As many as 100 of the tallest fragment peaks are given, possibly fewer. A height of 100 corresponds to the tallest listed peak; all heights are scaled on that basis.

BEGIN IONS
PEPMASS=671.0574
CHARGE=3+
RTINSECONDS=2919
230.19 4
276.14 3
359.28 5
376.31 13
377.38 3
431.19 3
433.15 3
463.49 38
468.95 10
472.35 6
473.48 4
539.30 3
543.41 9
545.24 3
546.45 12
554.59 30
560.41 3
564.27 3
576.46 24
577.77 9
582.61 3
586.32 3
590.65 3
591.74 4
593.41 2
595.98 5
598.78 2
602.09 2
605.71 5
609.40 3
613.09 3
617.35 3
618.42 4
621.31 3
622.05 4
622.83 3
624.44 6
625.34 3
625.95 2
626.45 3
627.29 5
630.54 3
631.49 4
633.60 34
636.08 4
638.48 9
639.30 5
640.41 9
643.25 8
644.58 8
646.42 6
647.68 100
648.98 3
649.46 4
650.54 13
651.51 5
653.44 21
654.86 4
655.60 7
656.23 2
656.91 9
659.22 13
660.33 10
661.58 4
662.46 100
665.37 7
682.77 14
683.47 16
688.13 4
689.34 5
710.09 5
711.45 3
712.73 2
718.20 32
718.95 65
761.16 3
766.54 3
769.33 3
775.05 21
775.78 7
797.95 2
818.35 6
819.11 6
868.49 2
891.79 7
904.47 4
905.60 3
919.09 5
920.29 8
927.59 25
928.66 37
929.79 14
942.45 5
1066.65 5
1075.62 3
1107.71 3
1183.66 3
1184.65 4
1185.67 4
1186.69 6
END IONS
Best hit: [TMT6plex]-K[TMT6plex]YGEGNWAAISK[TMT6plex]
Confidence: 99%
Other candidates: n/a
Modified residues: a TMT 6/10/11-plex tag on the N-terminus, a TMT 6/10/11-plex tag on K1 and a TMT 6/10/11-plex tag on K12 | Monoisotopic mass: 2010.1507 Da | Bond coverage: 6 of 11 | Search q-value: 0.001 | Taxon: Mus musculus | Neutral mass: 2010.150 Da | Residues the ladder does not order: K1-E4, G5-N6, W7-A8
Assignments: 376.31: y1, 463.49: y2, 576.46: y3, 468.95: b4++, 1107.71: b6, 554.59: b6++, 682.77: b8++, 775.05: b10++, 638.48: b7-H2O++, 647.68: y4 or b7++, 718.20: b9++ or y5, 377.38: y1 isotope

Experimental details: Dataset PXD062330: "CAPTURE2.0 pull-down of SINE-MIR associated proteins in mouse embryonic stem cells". Material from Mus musculus was analysed. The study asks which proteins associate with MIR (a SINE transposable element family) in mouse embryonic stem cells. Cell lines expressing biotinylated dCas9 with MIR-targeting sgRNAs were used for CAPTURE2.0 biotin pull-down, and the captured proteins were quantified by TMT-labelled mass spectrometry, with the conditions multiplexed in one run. The proteins underwent trypsin digestion. MS/MS on Orbitrap Eclipse, fragmentation by CID. The fragment scans are low resolution (about ±0.5 m/z).